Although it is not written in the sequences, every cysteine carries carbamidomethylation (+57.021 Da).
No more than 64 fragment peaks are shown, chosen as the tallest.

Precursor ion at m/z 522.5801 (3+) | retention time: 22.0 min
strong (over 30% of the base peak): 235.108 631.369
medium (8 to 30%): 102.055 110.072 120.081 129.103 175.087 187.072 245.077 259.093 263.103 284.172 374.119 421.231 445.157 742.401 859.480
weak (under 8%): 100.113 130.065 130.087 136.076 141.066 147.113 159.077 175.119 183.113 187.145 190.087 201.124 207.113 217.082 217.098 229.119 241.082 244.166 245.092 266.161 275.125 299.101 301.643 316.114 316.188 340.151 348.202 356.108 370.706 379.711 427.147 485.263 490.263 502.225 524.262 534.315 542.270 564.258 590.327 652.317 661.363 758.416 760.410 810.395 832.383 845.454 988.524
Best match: DFADEEVEPIHHK
Assignment confidence: almost certain, 99%
Close rivals: nothing close
Modifications: none
Chemical formula: C69H100N18O24
Matched intensity: 75%
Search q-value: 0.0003
Protein match: Secretogranin-1 (chgb.S, A0A1L8G1P6)
Location: 154-166
Neutral mass: 1564.718 Da
Assigned peaks: y(1) = 147.113, y(2) = 284.172, y(3) = 421.231, y(4) = 534.315, y(5) = 631.369, y(5)²⁺ = 316.188, y(6) = 760.410, y(7) = 859.480, y(8) = 988.524, y(11)²⁺ = 652.317, b(2) = 263.103, y(1)-H2O = 129.103, y(1)-NH3 = 130.087, y(2)-H2O = 266.161, y(6)-H2O = 742.401, b(2)-H2O = 245.092, a(2) = 235.108, AD-CO internal = 159.077, AD internal = 187.072, DE-CO internal = 217.082, EV internal = 229.119, EE-H2O internal = 241.082, DE internal = 245.077, EE internal = 259.093, HH internal = 275.125, ADE internal = 316.114, PIH internal = 348.202, DEE-H2O internal = 356.108, DEE internal = 374.119, ADEE internal = 445.157, PIHH internal = 485.263, immonium E = 102.055, immonium H = 110.072, immonium F = 120.081
Another precursor seems to contribute: LSSPATLNSR, charge 2, m/z 523.29; its peaks: y(1) = 175.119, b(2) = 201.124, y(5) = 590.327, y(6) = 661.363, y(7) = 758.416, y(8) = 845.454

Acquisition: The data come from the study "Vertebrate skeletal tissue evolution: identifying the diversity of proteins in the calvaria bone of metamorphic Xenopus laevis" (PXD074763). The sample was obtained from Xenopus laevis. The study characterises the protein composition of calvaria (frontoparietal) bone from metamorphic Xenopus laevis tadpoles, to compare variation between sister proteins produced by gene duplication. Bone matrix proteins were extracted sequentially with guanidine (E1) and then EDTA (E2) and analysed by shotgun proteomics. Sample details: material: calvaria bone (frontoparietal); time: stage NF60 (metamorphic tadpole). The peptides come from proteins digested with trypsin. Fragmentation was carried out by HCD, with Q Exactive HF-X as the instrument.